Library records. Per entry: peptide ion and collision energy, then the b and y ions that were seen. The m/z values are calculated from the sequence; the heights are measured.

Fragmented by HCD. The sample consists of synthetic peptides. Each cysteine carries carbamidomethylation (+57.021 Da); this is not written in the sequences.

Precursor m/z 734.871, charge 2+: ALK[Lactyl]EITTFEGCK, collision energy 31
147.1128 43 y(1)
185.1284 36 b(2)
307.1435 3 y(2)
364.1649 10 y(3)
385.2445 100 b(3)
493.2075 2 y(4)
514.2871 27 b(4)
553.2924 1 b(9)++
642.8107 6 y(10)++
699.3527 2 y(11)++
842.3713 1 y(7)
955.4553 3 y(8)
1162.5990 1 b(10)

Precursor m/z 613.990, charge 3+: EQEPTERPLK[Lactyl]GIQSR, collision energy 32
175.1190 12 y(1)
252.1505 2 y(4)++
258.1085 14 b(2)
262.1510 3 y(2)
380.7192 1 y(6)++
387.1510 3 b(3)
390.2096 6 y(3)
435.7012 1 b(7)++
484.2276 6 b(8)++
485.7876 2 y(8)++
503.2936 2 y(4)
560.3151 13 y(5)
563.8382 9 y(9)++
585.2515 1 b(5)
628.3595 11 y(10)++
678.8834 12 y(11)++
727.4097 100 y(12)++
760.4312 3 y(6)
791.9310 38 y(13)++
855.9603 1 y(14)++
870.3952 1 b(7)
873.5153 1 y(7)
970.5680 1 y(8)

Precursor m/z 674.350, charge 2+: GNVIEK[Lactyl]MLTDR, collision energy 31
172.0717 97 b(2)
175.1190 31 y(1)
271.1401 79 b(3)
290.1459 9 y(2)
384.2242 7 b(4)
391.1936 30 y(3)
418.2207 5 y(6)++
482.7420 1 y(7)++
504.2776 20 y(4)
513.2667 3 b(5)
539.2841 6 y(8)++
587.2946 3 b(10)++
635.3181 41 y(5)
713.3828 1 b(6)
835.4342 45 y(6)
844.4233 2 b(7)
957.5074 1 b(8)
964.4768 100 y(7)
1077.5609 73 y(8)
1176.6293 2 y(9)

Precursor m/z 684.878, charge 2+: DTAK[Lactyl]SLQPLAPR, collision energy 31
175.1190 100 y(1)
272.1717 51 y(2)
343.2088 8 y(3)
456.2929 3 y(4)
488.2351 15 b(4)
541.3218 5 y(9)++
553.3456 83 y(5)
627.3643 1 y(11)++
681.4042 31 y(6)
688.3512 1 b(6)
794.4883 14 y(7)
816.4098 2 b(7)
881.5203 73 y(8)
913.4625 1 b(8)
1081.6365 13 y(9)
1097.5837 4 b(10)
1152.6736 6 y(10)

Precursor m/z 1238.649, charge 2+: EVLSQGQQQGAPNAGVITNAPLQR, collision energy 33
175.1190 34 y(1)
229.1183 18 b(2)
303.1775 9 y(2)
342.2024 9 b(3)
513.3143 57 y(4)
557.2930 9 b(5)
584.3515 31 y(5)
614.3144 7 b(6)
698.3944 18 y(6)
799.4421 37 y(7)
912.5261 32 y(8)
1068.6160 19 y(10)
1139.6531 11 y(11)
1350.7488 100 y(13)
1421.7859 9 y(14)
1478.8074 20 y(15)

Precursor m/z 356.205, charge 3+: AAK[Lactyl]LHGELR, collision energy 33
143.0815 9 b(2)
175.1190 38 y(1)
288.2030 57 y(2)
306.1666 80 y(5)++
343.1976 4 b(3)
362.7086 10 y(6)++
417.2456 5 y(3)
462.7667 18 y(7)++
474.2671 94 y(4)
498.2853 9 y(8)++
611.3260 100 y(5)
724.4100 59 y(6)
924.5261 2 y(7)

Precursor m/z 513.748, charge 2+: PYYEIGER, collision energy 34
175.1190 100 y(1)
261.1234 20 b(2)
361.1830 6 y(3)
424.1867 4 b(3)
474.2671 21 y(4)
603.3097 22 y(5)
766.3730 90 y(6)
929.4363 63 y(7)